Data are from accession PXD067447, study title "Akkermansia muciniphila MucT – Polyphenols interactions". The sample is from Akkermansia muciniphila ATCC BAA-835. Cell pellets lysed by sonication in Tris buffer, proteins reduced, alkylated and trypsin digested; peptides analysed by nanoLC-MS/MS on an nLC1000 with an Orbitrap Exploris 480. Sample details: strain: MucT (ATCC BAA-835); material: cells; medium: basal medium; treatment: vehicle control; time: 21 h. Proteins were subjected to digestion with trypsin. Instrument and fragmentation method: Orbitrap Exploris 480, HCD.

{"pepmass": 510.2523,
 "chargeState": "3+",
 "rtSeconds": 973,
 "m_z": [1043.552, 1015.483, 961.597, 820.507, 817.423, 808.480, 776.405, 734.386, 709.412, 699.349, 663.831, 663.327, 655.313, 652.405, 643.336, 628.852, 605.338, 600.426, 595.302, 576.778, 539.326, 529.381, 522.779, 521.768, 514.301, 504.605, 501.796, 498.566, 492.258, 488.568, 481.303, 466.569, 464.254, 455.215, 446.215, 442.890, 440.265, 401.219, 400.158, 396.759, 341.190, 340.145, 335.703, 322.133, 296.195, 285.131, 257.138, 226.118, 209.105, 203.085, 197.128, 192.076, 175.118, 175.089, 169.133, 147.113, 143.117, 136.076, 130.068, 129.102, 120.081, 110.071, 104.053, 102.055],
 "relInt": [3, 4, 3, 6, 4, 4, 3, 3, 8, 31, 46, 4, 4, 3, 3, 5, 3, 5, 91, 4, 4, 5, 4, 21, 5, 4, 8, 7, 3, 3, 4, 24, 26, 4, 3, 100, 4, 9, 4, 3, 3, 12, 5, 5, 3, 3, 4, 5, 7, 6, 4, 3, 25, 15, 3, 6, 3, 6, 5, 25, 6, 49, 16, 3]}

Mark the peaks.
y1 175.12 | y3 401.22 | y4 514.30 | y5^2+ 335.70 | y7^2+ 464.25 | y8^2+ 521.77 | y9^2+ 595.30 | y10^2+ 663.83 | y10^3+ 442.89 | y11^2+ 699.35 | y11^3+ 466.57 | b2 203.09 | b3 340.15 | y10-NH3^2+ 655.31 | b3-H2O 322.13 | a2 175.09 | internal-AH 209.11 | internal-HFD 400.16 | immonium E 102.06 | immonium M 104.05 | immonium H 110.07 | immonium F 120.08

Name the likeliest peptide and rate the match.
MAHFDQERIPER, confident